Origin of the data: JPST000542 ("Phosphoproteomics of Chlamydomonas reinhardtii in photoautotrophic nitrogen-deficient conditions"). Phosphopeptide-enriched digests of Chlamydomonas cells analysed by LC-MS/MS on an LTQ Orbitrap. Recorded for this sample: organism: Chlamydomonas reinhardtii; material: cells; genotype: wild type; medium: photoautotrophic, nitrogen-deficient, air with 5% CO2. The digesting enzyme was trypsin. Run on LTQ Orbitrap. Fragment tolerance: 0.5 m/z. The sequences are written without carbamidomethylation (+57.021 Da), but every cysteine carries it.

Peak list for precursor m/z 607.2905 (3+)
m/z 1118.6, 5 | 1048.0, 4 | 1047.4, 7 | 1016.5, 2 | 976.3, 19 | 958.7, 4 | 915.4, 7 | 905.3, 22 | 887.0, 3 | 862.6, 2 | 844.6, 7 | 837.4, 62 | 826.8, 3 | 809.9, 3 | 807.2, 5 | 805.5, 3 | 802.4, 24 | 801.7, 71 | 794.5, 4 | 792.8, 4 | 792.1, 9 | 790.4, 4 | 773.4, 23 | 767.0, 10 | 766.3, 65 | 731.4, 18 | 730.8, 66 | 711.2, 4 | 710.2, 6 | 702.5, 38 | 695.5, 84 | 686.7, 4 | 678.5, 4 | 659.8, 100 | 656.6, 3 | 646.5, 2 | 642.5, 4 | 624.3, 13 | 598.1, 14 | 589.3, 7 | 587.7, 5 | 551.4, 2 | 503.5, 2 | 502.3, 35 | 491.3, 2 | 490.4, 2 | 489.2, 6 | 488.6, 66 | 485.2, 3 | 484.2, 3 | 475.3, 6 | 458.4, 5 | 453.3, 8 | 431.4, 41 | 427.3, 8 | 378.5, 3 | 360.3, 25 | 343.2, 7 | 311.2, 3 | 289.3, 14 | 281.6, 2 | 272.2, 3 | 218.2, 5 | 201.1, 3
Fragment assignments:
mz,ion
218.2,y2 +AK
289.3,y3 +A
360.3,y4 +A
431.4,y5 +A
502.3,y6 +A
702.5,y8 +EA
773.4,y9 +A
915.4,y11 +AA
458.4,y11++
792.1,b7
905.3,b8 +I
453.3,b8++
976.3,b9 +A
488.6,b9++
1047.4,b10 +A
1118.6,b11 +A
624.3,b12++ +E
659.8,b13++ +A
695.5,b14++ +A
730.8,b15++ +A
766.3,b16++ +A
801.7,b17++ +A
837.4,b18++ +A
201.1,y2-NH3
272.2,y3-NH3
589.3,b5-NH3
646.5,b14-H3PO4++
503.5,y6 M+1
Matches: {"NPNS[Phospho]IDAIAAAEAAAAAAK": 0.99}
Chemical formula: C73H123N22O30P; Monoisotopic mass: 1818.8513 Da; Precursor mass error: -0.9 ppm; Backbone bonds with an ion: 12 of 18; Observed mass: 1818.850 Da; Residues whose order the peaks leave open: N1-A7